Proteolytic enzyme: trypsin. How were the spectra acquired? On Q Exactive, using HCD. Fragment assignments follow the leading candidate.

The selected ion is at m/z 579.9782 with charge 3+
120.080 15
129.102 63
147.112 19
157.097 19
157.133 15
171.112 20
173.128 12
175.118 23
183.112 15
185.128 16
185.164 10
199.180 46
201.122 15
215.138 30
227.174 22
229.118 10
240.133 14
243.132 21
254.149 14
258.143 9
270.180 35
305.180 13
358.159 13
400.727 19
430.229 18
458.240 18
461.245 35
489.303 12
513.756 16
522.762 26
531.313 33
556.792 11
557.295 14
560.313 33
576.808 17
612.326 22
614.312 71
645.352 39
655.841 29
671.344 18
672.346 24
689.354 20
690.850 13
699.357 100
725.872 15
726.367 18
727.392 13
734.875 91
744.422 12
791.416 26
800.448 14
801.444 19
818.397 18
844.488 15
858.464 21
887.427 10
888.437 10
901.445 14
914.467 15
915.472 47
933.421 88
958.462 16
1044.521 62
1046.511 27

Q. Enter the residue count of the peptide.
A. The peptide is 19 residues long.

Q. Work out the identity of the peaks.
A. 129.102 -> a2 | 147.112 -> y1 | 157.097 -> b2 | 201.122 -> y2-NH3 | 270.180 -> b3 | 305.180 -> y3 | 489.303 -> y5 | 576.808 -> y12 2+ | 612.326 -> y13 2+ | 655.841 -> y14 2+ | 690.850 -> y15-NH3 2+ | 699.357 -> y15 2+ | 725.872 -> y16-H2O 2+ | 726.367 -> y16-NH3 2+ | 734.875 -> y16 2+ | 791.416 -> y17 2+ | 844.488 -> y9

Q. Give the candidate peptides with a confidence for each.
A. GVIASSAGNHAQGVALSAK
P(correct): 0.99